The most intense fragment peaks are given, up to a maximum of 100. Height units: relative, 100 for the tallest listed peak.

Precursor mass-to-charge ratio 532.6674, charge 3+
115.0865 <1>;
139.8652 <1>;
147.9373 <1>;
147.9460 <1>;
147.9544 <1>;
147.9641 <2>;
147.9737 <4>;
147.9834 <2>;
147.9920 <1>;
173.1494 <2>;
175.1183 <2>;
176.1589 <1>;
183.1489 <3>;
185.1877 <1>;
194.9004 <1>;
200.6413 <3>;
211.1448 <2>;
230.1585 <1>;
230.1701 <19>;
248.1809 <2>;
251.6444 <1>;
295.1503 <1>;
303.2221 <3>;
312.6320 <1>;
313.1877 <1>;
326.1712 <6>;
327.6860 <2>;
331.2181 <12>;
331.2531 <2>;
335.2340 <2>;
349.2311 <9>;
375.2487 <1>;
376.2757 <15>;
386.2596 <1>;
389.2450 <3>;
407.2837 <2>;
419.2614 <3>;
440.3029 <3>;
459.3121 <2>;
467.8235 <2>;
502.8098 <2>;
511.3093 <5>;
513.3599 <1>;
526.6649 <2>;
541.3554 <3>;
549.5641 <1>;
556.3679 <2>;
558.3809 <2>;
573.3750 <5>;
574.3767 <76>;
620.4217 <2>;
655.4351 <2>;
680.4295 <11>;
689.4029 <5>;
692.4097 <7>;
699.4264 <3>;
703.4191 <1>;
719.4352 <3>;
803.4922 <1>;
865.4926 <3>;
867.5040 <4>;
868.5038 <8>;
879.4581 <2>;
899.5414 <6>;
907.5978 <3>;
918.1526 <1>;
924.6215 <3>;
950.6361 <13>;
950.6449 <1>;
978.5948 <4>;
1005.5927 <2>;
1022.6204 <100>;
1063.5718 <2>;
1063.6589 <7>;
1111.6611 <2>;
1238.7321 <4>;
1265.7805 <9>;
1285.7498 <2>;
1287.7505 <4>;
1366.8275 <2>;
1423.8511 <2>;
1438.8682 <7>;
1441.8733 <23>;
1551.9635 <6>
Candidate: [TMT6plex]-TPLRPLDPTK[TMT6plex]
Certainty: 0.99
Elemental formula: C67[13C]8H128N16[15N]2O19
Precursor error: -0.5 ppm
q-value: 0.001
From protein: Eukaryotic translation initiation factor 4 gamma 1 (EIF4G1, A0A8C0TV87)
Residues: 657-666
Measured neutral mass: 1594.980 Da
Peaks accounted for:
376.2757  y1
574.3767  y3
689.4029  y4
899.5414  y6
1265.7805  y9
331.2181  b1
541.3554  b3
349.2311  b4^2
907.5978  b6
1022.6204  b7
459.3121  y2-18
230.1585  y2-18^2
556.3679  y3-18
680.4295  b4-17
389.2450  b5-17^2
1005.5927  b7-17
502.8098  b7-18^2
303.2221  a1
513.3599  a3
526.6649  precursor-18^3
183.1489  internal PL-28
211.1448  internal PL
326.1712  internal PLD
692.4097  internal PLRPLD
230.1701  tag ion

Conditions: Species: Canis lupus familiaris. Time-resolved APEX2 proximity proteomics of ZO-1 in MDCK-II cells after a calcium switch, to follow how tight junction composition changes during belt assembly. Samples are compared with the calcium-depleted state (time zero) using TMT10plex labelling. Sample conditions: strain: MDCK-II. The proteins underwent trypsin digestion. MS instrument: Orbitrap Fusion Lumos.